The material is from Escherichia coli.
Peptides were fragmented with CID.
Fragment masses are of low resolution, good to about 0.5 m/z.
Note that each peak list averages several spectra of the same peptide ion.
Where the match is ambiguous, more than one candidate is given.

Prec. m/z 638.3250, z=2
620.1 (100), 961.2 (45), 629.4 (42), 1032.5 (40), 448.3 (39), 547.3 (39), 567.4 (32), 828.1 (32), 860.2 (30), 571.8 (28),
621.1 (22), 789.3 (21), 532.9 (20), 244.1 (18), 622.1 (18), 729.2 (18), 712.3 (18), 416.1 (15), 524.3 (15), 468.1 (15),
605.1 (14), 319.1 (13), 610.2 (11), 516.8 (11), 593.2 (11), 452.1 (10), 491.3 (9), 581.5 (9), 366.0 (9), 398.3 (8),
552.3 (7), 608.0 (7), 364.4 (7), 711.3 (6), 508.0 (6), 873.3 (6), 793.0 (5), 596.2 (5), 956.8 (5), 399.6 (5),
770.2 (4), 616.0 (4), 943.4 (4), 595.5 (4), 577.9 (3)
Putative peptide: DQATAEIVETAK
Confidence in the match: 0.99
Lower-ranked matches: none
Modified residues: none
Chemical formula: C53H90N14O22
Intensity explained: 54%
From protein: Small ribosomal subunit protein uS10 (rpsJ, P0A7R5)
Order taken from the database: D1-Q2, T10-K12
Identified fragments:
244.1 b2
319.1 y3
416.1 b4
448.3 y4
516.8 y10^2+
547.3 y5
571.8 y11-18^2+
616.0 b6
629.4 precursor-18^2+
711.3 b7-18
712.3 b7-17
729.2 b7
789.3 y7
828.1 b8
860.2 y8
943.4 y9-18
961.2 y9
1032.5 y10